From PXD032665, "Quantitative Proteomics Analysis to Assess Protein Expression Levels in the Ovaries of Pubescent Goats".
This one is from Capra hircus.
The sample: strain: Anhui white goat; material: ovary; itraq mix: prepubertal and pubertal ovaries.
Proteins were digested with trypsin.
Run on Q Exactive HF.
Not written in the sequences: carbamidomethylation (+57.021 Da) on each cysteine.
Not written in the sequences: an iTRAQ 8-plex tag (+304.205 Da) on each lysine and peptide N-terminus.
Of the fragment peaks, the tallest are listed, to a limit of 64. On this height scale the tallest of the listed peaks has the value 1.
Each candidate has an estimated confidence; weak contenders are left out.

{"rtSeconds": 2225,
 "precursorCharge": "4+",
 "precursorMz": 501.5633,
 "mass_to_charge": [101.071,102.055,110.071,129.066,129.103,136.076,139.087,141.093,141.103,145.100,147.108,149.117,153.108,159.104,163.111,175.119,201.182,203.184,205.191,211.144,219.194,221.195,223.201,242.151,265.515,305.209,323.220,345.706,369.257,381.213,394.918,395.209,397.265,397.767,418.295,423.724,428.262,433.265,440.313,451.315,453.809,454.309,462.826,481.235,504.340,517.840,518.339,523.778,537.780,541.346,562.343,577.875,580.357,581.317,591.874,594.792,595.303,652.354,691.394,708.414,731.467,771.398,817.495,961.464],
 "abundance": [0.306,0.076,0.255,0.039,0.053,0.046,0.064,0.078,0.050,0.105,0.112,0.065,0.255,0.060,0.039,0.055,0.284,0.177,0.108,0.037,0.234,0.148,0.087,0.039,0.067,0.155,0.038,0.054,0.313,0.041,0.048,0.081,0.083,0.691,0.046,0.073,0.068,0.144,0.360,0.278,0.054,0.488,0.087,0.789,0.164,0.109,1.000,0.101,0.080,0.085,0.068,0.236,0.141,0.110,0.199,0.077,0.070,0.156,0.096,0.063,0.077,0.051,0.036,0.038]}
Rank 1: KGIQFLQEK
Confidence: near certain
Close rivals: -
Mods: only the fixed ones; Molecular formula: C71[13C]21H155N22[15N]3O23; Calculated mass: 2002.2343 Da; Explained intensity: 41%; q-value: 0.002; Neutral mass: 2002.224 Da; Order not fixed by the main ion series: none
Fragment matches:
m/z 101.07: Imm-Q
m/z 102.06: Imm-E
m/z 305.21: cleaved tag
m/z 345.71: y3-H2O^2+
m/z 369.26: b1^2+
m/z 397.77: b2^2+
m/z 451.32: y1
m/z 454.31: b3^2+
m/z 518.34: b4^2+
m/z 562.34: y2-H2O
m/z 580.36: y2
m/z 591.87: b5^2+
m/z 691.39: y3-NH3
m/z 708.41: y3